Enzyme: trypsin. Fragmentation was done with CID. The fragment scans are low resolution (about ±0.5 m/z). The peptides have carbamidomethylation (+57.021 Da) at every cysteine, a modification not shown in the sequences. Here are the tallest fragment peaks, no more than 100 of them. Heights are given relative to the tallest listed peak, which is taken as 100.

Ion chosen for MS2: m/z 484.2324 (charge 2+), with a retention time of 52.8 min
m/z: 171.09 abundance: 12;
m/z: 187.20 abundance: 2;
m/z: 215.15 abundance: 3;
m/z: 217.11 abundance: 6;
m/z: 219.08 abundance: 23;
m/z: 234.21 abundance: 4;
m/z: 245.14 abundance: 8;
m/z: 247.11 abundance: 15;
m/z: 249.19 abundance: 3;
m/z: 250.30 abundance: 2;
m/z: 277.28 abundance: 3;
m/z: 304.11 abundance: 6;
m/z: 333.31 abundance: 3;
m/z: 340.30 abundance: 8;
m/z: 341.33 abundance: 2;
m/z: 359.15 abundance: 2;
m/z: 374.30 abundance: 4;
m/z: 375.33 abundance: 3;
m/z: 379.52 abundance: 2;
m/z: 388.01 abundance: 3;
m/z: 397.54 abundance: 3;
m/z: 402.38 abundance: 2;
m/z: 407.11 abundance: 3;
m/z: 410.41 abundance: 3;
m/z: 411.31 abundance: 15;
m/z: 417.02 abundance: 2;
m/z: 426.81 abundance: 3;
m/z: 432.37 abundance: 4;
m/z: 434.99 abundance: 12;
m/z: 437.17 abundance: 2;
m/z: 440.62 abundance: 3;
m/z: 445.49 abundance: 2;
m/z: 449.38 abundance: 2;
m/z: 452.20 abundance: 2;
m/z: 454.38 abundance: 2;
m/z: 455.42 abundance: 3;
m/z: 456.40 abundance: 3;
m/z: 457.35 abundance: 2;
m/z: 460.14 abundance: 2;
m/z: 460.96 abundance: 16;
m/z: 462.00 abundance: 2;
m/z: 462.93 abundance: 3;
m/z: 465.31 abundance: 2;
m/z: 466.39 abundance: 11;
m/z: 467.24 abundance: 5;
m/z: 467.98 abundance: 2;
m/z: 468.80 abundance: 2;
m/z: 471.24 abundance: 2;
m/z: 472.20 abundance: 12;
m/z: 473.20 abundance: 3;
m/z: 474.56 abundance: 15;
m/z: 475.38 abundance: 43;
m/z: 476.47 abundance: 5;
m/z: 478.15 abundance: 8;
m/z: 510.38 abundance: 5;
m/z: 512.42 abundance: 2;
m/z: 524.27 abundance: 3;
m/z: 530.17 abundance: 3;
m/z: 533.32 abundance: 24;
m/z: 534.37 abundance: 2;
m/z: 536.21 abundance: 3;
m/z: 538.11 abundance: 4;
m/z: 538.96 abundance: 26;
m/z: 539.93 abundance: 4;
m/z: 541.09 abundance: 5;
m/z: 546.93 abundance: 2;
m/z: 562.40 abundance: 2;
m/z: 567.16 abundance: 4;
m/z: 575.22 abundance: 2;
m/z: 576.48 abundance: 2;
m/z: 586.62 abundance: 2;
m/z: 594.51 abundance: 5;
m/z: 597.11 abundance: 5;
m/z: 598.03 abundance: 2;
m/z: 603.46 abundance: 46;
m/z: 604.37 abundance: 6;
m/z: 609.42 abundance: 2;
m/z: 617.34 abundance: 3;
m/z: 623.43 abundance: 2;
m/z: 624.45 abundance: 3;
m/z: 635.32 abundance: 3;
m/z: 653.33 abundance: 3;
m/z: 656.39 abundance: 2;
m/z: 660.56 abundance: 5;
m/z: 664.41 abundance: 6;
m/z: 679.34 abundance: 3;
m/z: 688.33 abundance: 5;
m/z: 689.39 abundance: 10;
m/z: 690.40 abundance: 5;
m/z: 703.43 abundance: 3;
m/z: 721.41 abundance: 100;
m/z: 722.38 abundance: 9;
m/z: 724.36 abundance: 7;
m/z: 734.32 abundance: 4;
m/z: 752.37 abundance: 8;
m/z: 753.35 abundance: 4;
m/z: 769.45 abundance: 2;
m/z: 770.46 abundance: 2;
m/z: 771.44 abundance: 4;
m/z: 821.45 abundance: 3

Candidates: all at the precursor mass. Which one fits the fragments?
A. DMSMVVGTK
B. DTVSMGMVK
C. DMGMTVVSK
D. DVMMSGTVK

C
The b and y ions that match come to 5 for A, 5 for B, 15 for C and 5 for D.

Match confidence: 99%
Annotated peaks: 219.08 is a2, 234.21 is y2, 247.11 is b2, 304.11 is b3, 333.31 is y3, 432.37 is y4, 475.38 is precursor-H2O^2, 533.32 is y5, 534.37 is y5 13C, 536.21 is b5, 617.34 is b6-H2O, 635.32 is b6, 664.41 is y6, 703.43 is y7-H2O, 721.41 is y7, 722.38 is y7 13C, 734.32 is b7, 821.45 is b8